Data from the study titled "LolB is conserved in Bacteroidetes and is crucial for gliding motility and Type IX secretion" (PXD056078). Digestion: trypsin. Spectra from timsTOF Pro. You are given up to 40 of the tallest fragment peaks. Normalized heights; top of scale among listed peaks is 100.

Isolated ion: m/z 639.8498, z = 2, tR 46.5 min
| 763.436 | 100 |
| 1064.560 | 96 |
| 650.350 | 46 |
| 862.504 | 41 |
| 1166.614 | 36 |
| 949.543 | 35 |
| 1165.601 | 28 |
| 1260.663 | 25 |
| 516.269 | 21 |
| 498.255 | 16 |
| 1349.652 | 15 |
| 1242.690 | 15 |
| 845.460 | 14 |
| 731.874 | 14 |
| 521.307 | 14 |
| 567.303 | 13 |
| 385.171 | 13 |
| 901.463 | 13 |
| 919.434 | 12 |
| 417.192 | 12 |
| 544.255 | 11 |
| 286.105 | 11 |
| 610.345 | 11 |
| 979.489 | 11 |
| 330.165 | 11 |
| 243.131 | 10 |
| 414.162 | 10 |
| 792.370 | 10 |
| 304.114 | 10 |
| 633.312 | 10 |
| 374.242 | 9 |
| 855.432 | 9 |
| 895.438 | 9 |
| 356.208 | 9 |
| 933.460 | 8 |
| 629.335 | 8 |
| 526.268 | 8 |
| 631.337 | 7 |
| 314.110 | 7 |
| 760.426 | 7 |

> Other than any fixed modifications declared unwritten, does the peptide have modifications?
None to report.

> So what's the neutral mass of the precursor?
Subtract 1.00728 from the m/z and multiply the result by 2: 1277.685 Da.

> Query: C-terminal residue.
K = lysine.

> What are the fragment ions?
374.242 -> y3+, 521.307 -> y4+, 650.350 -> y5+, 763.436 -> y6+, 862.504 -> y7+, 949.543 -> y8+, 1064.560 -> y9+, 1165.601 -> y10+, 330.165 -> b3+, 417.192 -> b4+, 516.269 -> b5+, 633.312 -> y5-NH3+, 498.255 -> b5-H2O+, 631.337 -> prec-NH3++, 286.105 -> internal TDS-H2O, 304.114 -> internal TDS, 1166.614 -> y10+ M+1

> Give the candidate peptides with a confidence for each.
ITDSVLEFLNK
Conf.: 99%

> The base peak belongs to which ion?
That's y6+ at m/z 763.436, in other words the last 6 residues (LEFLNK), charge 1+.

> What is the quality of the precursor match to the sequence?
The m/z calculates to 639.8506, so the error is -1.3 ppm.

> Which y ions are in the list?
y3, y4, y5, y6, y7, y8, y9 and y10.